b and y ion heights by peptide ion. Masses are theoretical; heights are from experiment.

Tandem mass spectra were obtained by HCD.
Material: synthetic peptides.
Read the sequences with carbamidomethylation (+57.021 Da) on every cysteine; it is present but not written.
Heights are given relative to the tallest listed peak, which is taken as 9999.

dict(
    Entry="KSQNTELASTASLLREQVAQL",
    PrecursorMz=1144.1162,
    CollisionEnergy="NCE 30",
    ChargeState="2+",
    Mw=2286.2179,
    x=np.array([260.1605, 344.1928, 458.2358, 558.3246, 559.2834, 688.3260, 800.9363, 801.4101, 843.4683, 872.4472, 915.5020, 929.4869, 956.5524, 959.4792, 979.0211, 1014.5397, 1060.5270, 1078.5690, 1131.5641, 1156.6685, 1227.7056, 1328.7533, 1331.6802, 1415.7853, 1486.8224, 1599.9065]),
    RelativeIntensity=np.array([1323, 1532, 2106, 879, 833, 3535, 995, 5239, 3999, 5302, 750, 4338, 2761, 1627, 6928, 9530, 1219, 9999, 1322, 3942, 3532, 3357, 930, 4912, 3808, 1194]),
    annotation=["y2", "b3", "b4", "y5", "b5", "b6", "b15^2", "b7", "y7", "b8", "y17^2", "b17^2", "y8", "b9", "b18^2", "b19^2", "b10", "b20^2", "b11", "y10", "y11", "y12", "b13", "y13", "y14", "y15"]
)

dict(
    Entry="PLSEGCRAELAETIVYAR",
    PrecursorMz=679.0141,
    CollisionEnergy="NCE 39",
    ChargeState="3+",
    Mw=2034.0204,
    x=np.array([175.1190, 211.1441, 246.1561, 298.1761, 409.2194, 427.2187, 436.2082, 500.7295, 508.2878, 557.2715, 621.3719, 696.3857, 722.4196, 776.4011, 800.3719, 804.9117, 851.4622, 869.4330, 871.4091, 895.4431, 912.9491, 922.4993, 969.4911, 1000.4517, 1035.5834, 1113.5358, 1164.6259, 1184.5729, 1235.6631]),
    RelativeIntensity=np.array([6249, 3340, 1014, 1026, 2651, 327, 145, 706, 3293, 259, 1929, 319, 3076, 341, 181, 3506, 2198, 1273, 171, 429, 9999, 3005, 5004, 769, 1711, 223, 1216, 370, 1881]),
    annotation=["y1", "b2", "y2", "b3", "y3", "b4", "b8^2", "b9^2", "y4", "b10^2", "y5", "y12^2", "y6", "y13^2", "b7", "y14^2", "y7", "y15^2", "b8", "b16^2", "y16^2", "y8", "y17^2", "b9", "y9", "b10", "y10", "b11", "y11"]
)

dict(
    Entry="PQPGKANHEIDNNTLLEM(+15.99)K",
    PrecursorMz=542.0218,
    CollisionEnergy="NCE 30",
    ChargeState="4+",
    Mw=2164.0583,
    x=np.array([147.1128, 212.0990, 226.1186, 268.6411, 294.1482, 325.1831, 375.7069, 380.1928, 396.5316, 423.1908, 434.5460, 472.5602, 480.2383, 491.5732, 506.2428, 508.2878, 529.5875, 536.2748, 536.7803, 594.2938, 647.3229, 649.3589, 651.3153, 708.3367, 736.8561, 758.8606, 815.4026]),
    RelativeIntensity=np.array([1002, 239, 7958, 543, 2300, 407, 272, 158, 269, 2153, 544, 1109, 759, 921, 1266, 174, 229, 9999, 593, 1120, 436, 4997, 3513, 3747, 706, 1553, 267]),
    annotation=["y1", "y3^2", "b2", "y4^2", "y2", "y5^2", "y6^2", "b4", "b11^3", "y3", "b12^3", "b13^3", "b9^2", "y12^3", "b14^3", "b5", "y13^3", "y4", "b10^2", "b11^2", "y17^3", "y5", "b12^2", "b13^2", "y12^2", "b14^2", "b15^2"]
)

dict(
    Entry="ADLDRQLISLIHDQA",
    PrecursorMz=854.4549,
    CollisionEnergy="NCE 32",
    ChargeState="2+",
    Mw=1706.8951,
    x=np.array([187.0713, 218.1135, 333.1405, 463.2587, 470.1994, 506.7747, 563.3168, 571.2834, 583.2834, 647.3673, 688.3882, 696.3675, 699.3420, 745.9017, 761.4229, 783.3995, 809.9310, 812.4261, 818.9363, 896.4836, 925.5101, 1012.5422, 1125.6262, 1238.7103, 1375.7692, 1490.7961]),
    RelativeIntensity=np.array([189, 399, 779, 328, 9223, 1012, 486, 664, 1489, 1094, 2651, 714, 632, 6835, 2306, 1457, 2868, 1522, 863, 417, 3125, 2481, 6308, 9999, 733, 304]),
    annotation=["b2", "y2", "y3", "b8^2", "y4", "b9^2", "b10^2", "b5", "y5", "y11^2", "b12^2", "y6", "b6", "b13^2", "y13^2", "y7", "b14^2", "b7", "y14^2", "y8", "b8", "b9", "b10", "b11", "b12", "b13"]
)

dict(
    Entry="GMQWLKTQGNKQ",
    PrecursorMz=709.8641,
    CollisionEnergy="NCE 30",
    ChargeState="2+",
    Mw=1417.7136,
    x=np.array([147.0764, 189.0692, 275.1714, 317.1278, 389.2143, 402.2221, 446.2358, 503.2071, 551.8038, 574.2944, 615.8331, 616.2912, 636.8295, 675.3420, 681.3533, 744.3862, 803.4370, 845.4338, 916.5211, 973.4924, 1030.5139, 1102.6003, 1144.5568, 1230.6589, 1272.6517]),
    RelativeIntensity=np.array([3889, 3076, 3159, 9999, 660, 190, 2153, 4567, 2106, 839, 2895, 3022, 603, 4421, 772, 167, 6489, 1345, 4816, 1112, 639, 4123, 1711, 482, 898]),
    annotation=["y1", "b2", "y2", "b3", "y3", "y7^2", "y4", "b4", "y9^2", "y5", "y10^2", "b5", "b11^2", "y6", "y11^2", "b6", "y7", "b7", "y8", "b8", "b9", "y9", "b10", "y10", "b11"]
)

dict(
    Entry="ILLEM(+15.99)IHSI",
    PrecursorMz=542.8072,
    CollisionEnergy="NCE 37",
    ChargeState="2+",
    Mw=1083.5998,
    x=np.array([110.0706, 132.1019, 219.1339, 227.1754, 340.2595, 356.1928, 429.7231, 469.2769, 616.3123, 745.3549, 858.4390, 953.5125, 971.5230]),
    RelativeIntensity=np.array([3598, 648, 781, 7055, 215, 9999, 258, 1634, 1937, 3496, 3452, 279, 1036]),
    annotation=["immonium H", "y1", "y2", "b2", "b3", "y3", "y7^2", "y4", "y5", "y6", "y7", "b8", "y8"]
)